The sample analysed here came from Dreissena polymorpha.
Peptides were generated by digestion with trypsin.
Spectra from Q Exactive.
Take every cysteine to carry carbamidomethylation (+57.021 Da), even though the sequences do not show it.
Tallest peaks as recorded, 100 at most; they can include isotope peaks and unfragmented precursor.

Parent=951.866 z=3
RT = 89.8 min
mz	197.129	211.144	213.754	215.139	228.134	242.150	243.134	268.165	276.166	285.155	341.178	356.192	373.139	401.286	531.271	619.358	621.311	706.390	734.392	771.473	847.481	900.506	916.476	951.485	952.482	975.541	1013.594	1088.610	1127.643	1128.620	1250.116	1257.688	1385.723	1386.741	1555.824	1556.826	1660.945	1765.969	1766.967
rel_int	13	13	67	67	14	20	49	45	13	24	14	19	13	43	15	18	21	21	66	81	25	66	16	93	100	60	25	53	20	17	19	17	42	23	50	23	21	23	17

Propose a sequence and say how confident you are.
LNHNAALLQLPIGLEENLEGVVDLIR, confident, 99%

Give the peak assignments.
m/z 211.14: LP internal
m/z 215.14: LE-CO internal
m/z 228.13: b2
m/z 242.15: LQ internal
m/z 243.13: LE internal
m/z 268.17: PIG internal
m/z 401.29: y3
m/z 621.31: b6
m/z 734.39: b7
m/z 771.47: y7
m/z 847.48: b8
m/z 900.51: y8
m/z 975.54: b9
m/z 1013.59: y9
m/z 1088.61: b10
m/z 1127.64: y10
m/z 1385.72: y12
m/z 1555.82: y14
m/z 1556.83: y14 M+1
m/z 1765.97: y16
m/z 1766.97: y16 M+1

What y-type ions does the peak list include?
y3, y7, y8, y9, y10, y12, y14 and y16.

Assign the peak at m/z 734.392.
At m/z 734.392: b7, corresponding to the first 7 residues (LNHNAAL), charge 1+.

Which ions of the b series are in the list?
b2, b6, b7, b8, b9 and b10.

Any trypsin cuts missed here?
No missed sites.